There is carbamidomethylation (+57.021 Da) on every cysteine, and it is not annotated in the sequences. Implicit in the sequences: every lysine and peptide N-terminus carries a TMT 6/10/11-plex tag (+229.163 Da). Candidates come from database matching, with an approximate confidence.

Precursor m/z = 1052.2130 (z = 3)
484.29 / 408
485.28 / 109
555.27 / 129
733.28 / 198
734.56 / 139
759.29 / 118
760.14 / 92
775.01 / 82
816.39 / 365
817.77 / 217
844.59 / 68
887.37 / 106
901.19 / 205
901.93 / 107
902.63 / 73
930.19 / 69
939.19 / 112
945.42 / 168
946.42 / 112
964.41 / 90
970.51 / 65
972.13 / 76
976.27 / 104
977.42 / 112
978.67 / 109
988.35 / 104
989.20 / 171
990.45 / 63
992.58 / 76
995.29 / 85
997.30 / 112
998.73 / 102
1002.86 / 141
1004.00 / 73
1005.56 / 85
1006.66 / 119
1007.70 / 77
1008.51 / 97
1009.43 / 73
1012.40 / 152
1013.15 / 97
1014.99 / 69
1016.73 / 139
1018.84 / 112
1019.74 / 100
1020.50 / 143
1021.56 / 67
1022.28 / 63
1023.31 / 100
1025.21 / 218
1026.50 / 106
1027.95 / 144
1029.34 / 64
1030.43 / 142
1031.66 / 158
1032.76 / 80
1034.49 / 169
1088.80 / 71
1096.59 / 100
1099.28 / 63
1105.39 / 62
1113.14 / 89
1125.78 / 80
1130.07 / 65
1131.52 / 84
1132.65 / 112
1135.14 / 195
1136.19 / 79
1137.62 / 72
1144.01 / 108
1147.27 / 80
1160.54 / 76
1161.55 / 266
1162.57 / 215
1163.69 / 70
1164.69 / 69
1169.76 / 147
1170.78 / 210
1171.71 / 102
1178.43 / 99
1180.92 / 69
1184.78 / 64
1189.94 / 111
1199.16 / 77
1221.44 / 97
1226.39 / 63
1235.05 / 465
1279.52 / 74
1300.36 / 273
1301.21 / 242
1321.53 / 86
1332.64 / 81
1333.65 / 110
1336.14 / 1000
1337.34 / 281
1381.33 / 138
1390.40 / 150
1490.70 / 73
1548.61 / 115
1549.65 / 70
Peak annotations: 759.29 is y5, 816.39 is y6 +G, 945.42 is y7 +E, 1131.52 is y9 +SV, 997.30 is y18++, 977.42 is b7, 1161.55 is b9 +AI, 1333.65 is b11 +GD, 1169.76 is b21++, 1026.50 is y8-H2O, 1030.43 is b8-H2O, 1160.54 is b21-H2O++, 946.42 is y7 iso1, 1162.57 is b9 iso1
Top hit: SADFVVEAIGDDVGTLGFSVEGPSQAK via the M+1 peak
Est. probability: 30%
Alternative assignments: nothing close

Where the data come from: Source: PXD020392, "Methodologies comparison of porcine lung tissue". The biological source of the sample is Sus scrofa domesticus. Sample conditions: material: lung tissue; tmt mix: control and hydrogen sulfide inhalation lung samples; fraction: fraction 4. The peptides result from digestion with trypsin. Acquisition: CID on Orbitrap Fusion Lumos. MS2 resolution: low (0.5 m/z tolerance).